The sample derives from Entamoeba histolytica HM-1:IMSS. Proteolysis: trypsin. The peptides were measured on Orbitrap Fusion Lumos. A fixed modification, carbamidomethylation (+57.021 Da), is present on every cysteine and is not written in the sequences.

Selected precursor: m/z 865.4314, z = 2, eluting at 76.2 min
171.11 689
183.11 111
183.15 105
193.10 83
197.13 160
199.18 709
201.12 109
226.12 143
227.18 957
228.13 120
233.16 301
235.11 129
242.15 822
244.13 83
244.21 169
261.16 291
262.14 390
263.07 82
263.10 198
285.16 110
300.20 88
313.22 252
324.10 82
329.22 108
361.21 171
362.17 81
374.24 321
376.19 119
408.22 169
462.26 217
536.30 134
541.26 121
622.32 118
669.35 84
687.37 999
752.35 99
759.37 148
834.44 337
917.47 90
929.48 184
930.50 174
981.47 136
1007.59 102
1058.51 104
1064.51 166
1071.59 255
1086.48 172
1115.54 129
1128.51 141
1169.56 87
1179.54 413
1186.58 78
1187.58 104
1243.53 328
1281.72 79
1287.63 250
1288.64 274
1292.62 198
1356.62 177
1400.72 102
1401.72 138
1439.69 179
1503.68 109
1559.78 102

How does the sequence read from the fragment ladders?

Precursor m/z = 865.4314, charge = 2+, neutral mass = 1728.848 Da.

y ions, from the C-terminus, starting at water plus a proton (19.018):
y2 262.14: +243.12 = a gap (could be D + K, or R + S, in either order)
y3 361.21: +99.07 = V
y4 462.26: +101.05 = T
y6 687.37: +225.11 = a gap (could be P + Q, in either order)
y7 834.44: +147.07 = F
y8 981.47: +147.03 = M(+15.99)
y9 1128.51: +147.04 = M(+15.99)
y10 1243.53: +115.02 = D
y11 1356.62: +113.09 = L/I
y12 1503.68: +147.06 = F
MH+ minus the last y ion: 226.18 = maybe L/I + L/I

Stepping through the b ions from the N-terminus, beginning from a proton (1.007):
b2 227.18: +226.17 = maybe L/I + L/I
b3 374.24: +147.06 = F

So far the sequence reads [gap 226.17]FLDM(ox)M(ox)F[gap 225.11]TV[gap 243.12], with masses in place of the unread parts. Any L could be I.

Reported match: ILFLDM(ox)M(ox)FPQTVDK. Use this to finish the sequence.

226.17 = IL (calculated 226.168)
225.11 = PQ (calculated 225.111)
243.12 = DK (calculated 243.122)
Whole peptide: calculated 1728.847 Da, measured 1728.848.

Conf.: 0.99
What each peak is: {"y6": 687.37, "b2": 227.18, "a2": 199.18, "y10-CH4SO": 1179.54, "y2": 262.14, "y7": 834.44, "y10": 1243.53, "b3": 374.24, "y4": 462.26, "y11-CH4SO": 1292.62, "y12-CH4SO": 1439.69, "y11": 1356.62, "y3": 361.21, "y9-CH4SO": 1064.51, "y9": 1128.51, "y8": 981.47, "int(PQTVD)": 541.26, "int(FLD)": 376.19, "y12": 1503.68, "y12^2": 752.35, "y8-CH4SO": 917.47, "y6-H2O": 669.35, "y2-H2O": 244.13}